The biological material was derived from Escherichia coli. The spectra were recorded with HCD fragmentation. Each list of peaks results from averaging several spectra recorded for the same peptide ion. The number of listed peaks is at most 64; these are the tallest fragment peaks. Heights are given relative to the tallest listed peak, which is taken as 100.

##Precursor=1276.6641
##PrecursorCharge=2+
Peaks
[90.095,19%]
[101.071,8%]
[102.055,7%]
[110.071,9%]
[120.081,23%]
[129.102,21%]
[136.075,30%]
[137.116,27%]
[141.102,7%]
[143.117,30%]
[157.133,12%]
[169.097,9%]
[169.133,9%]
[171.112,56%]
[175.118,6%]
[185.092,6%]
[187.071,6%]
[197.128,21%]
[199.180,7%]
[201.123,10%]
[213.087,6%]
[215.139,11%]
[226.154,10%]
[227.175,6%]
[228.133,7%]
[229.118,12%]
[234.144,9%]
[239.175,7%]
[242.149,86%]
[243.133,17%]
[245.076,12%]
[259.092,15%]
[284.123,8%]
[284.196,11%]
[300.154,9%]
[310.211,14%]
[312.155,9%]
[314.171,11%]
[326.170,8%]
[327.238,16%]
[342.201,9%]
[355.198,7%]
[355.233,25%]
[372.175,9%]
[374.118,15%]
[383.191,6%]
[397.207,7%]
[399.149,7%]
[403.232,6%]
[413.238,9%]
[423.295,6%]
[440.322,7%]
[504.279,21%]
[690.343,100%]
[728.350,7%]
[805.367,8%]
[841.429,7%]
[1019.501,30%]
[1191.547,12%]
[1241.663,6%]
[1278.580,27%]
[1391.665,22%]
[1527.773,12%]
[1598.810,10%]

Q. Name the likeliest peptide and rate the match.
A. GLALLDEELAK(+8)LSGDTLDGETAFR(+10)
Certainty: very strong, 99%

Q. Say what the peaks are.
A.
m/z 102.055: imm E
m/z 120.081: imm F
m/z 143.117: a2
m/z 171.112: b2
m/z 187.071: internal-GE
m/z 197.128: internal-TL-H2O
m/z 199.180: internal-LL-CO
m/z 201.123: internal-LS
m/z 215.139: internal-TL
m/z 227.175: internal-LL
m/z 229.118: internal-LD
m/z 242.149: b3
m/z 243.133: internal-EL
m/z 245.076: internal-DE
m/z 259.092: internal-EE
m/z 314.171: internal-ELA
m/z 327.238: a4
m/z 342.201: internal-LLD
m/z 355.233: b4
m/z 372.175: internal-EEL
m/z 374.118: internal-DEE
m/z 403.232: y3
m/z 413.238: internal-ALLD
m/z 504.279: y4
m/z 690.343: y6
m/z 805.367: y7
m/z 841.429: b8
m/z 1019.501: y9
m/z 1191.547: y11
m/z 1278.580: y12
m/z 1391.665: y13
m/z 1527.773: y14
m/z 1598.810: y15

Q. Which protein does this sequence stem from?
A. Alanine--tRNA ligase (alaS, P00957), residues 374 to 397.

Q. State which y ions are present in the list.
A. y3, y4, y6, y7, y9, y11, y12, y13, y14 and y15.